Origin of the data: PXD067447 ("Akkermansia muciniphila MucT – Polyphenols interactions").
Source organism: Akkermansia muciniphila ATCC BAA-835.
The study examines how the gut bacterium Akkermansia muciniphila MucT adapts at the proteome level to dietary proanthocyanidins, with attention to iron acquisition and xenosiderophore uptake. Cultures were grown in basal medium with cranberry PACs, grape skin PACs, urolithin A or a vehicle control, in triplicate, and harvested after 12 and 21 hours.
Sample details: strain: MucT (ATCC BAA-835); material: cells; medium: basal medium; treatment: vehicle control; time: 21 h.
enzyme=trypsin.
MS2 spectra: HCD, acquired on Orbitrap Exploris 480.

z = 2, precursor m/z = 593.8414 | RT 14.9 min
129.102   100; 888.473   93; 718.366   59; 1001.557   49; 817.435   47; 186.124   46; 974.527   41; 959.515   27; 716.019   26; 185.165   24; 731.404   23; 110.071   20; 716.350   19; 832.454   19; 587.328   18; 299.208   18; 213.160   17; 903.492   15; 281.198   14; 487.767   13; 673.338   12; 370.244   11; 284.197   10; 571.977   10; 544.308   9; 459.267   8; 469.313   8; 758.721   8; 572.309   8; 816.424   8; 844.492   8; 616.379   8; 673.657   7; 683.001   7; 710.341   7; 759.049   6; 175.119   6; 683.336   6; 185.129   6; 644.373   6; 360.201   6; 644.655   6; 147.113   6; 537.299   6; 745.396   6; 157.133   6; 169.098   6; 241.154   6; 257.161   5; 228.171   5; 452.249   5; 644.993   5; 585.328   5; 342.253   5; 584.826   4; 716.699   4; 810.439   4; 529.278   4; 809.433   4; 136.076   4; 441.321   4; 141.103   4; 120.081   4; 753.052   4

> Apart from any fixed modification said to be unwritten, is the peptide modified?
None.

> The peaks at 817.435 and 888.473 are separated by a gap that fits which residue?
The distance between the peaks is 71.038, which fits the residue mass of alanine (A), 71.037.

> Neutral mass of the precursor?
With 1.00728 as the proton mass, (m/z − 1.00728) × 2 = 1185.668 Da.

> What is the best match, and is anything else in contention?
GKIAVMQVQGR [99%]

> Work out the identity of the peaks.
- 175.119: y_1
- 360.201: y_3
- 459.267: y_4
- 587.328: y_5
- 718.366: y_6
- 817.435: y_7
- 888.473: y_8
- 1001.557: y_9
- 186.124: b_2
- 299.208: b_3
- 370.244: b_4
- 469.313: b_5
- 169.098: b_2-NH3
- 281.198: b_3-H2O
- 342.253: a_4
- 441.321: a_5
- 585.328: precursor-NH3++
- 157.133: int(IA-CO)
- 185.129: int(IA)
- 284.197: int(IAV)
Further peaks fit a co-eluting peptide: VKDISGLTPTR, 2+, precursor 593.84. Ions: b_2 228.171, y_6 644.373, y_7 731.404, y_8 844.492, y_9 959.515